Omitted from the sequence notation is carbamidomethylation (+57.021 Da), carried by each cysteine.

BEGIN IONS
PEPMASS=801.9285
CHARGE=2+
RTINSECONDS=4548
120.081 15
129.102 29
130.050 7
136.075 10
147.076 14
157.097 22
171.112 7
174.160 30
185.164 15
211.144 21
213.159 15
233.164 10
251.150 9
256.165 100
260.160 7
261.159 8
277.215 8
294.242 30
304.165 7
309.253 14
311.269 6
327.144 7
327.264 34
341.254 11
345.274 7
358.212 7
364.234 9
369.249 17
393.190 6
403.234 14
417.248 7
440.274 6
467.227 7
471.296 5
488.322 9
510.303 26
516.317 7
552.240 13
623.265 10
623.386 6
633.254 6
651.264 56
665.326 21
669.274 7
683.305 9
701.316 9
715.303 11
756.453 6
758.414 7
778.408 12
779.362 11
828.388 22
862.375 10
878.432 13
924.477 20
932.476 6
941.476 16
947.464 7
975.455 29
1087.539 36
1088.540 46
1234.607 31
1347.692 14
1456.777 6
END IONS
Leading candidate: GVVIFYGDEIHILQ
Probability correct: 99%
PTMs: none; Formula: C76H115N17O21; Calculated monoisotopic mass: 1601.8453 Da; Cleavages seen: 9 of 13; Protein match: glucan endo-1,3-beta-D-glucosidase (FOB64_000607, A0A8H6F743); Neutral mass: 1601.842 Da; Cleavage: one end was not made by the enzyme; Residues whose order the peaks leave open: G1-V2, G7-E9, H11-I12
Assignments:
ion	m/z
immonium F	120.081
a2	129.102
y1-NH3	130.050
immonium Y	136.075
y1	147.076
b2	157.097
b3	256.165
y2	260.160
a4	341.254
internal IHI	364.234
b4	369.249
a5	488.322
y4	510.303
b5	516.317
y5	623.386
y8	924.477
y9	1087.539
y9+i	1088.540
y10	1234.607
y11	1347.692
b13	1456.777

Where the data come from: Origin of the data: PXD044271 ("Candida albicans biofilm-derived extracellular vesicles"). Sample source (organism): Candida albicans. Biofilm EVs (20 µg protein) lysed in SDS with sonication, TCA precipitated, SP3 bead cleanup, DTT/IAA, Trypsin/Lys-C digestion; nanoLC (PepMap C18) coupled to Q Exactive, data-dependent MS/MS, Mascot search against Swiss-Prot Fungi. Recorded for this sample: strain: SC5314; material: biofilm-derived extracellular vesicles; medium: RPMI 1640 with HEPES; time: 48 h biofilm growth. enzyme=trypsin. Acquired on Q Exactive HF.